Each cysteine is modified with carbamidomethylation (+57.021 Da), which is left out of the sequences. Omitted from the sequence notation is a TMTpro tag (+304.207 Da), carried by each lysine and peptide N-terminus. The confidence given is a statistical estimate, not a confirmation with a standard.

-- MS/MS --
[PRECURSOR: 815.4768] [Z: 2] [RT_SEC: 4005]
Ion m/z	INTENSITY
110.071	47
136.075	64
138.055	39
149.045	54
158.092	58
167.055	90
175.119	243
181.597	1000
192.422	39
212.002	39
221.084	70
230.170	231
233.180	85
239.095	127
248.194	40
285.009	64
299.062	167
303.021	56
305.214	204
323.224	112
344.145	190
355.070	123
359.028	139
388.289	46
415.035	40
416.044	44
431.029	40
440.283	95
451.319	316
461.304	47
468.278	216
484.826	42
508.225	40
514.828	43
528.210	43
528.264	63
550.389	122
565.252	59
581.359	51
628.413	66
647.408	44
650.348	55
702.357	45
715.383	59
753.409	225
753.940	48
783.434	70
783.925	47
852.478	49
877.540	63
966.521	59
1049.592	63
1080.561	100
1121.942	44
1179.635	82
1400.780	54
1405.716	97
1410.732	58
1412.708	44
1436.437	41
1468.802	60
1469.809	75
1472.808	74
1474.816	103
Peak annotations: [(451.319, "y1 +K"), (550.389, "y2 +V"), (877.540, "y5 +VNN"), (1049.592, "y7 +GD"), (468.278, "b1 +Y"), (581.359, "b2 +L"), (753.409, "b4 +GD"), (852.478, "b5 +V"), (966.521, "b6 +N"), (1080.561, "b7 +N"), (1179.635, "b8 +V"), (647.408, "y3-NH3"), (440.283, "a1"), (136.075, "Imm-Y"), (305.214, "cleaved tag")]
Peptide call: YLGDVNNVK (near certain)
Mods: only the fixed ones; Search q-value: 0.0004; Measured neutral mass: 1628.939 Da

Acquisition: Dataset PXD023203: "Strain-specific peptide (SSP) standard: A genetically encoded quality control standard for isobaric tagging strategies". Biological source: Mus musculus. The sample: material: liver; mixed channels: liver from 8 mouse strains (129S1/SvImJ, A/J, C57BL/6J, CAST/EiJ, NOD/ShiLtJ, NZO/HlLtJ, PWK/PhJ, WSB/EiJ). Proteolysis was carried out with trypsin. Precursors were fragmented using HCD; instrument: Orbitrap Eclipse.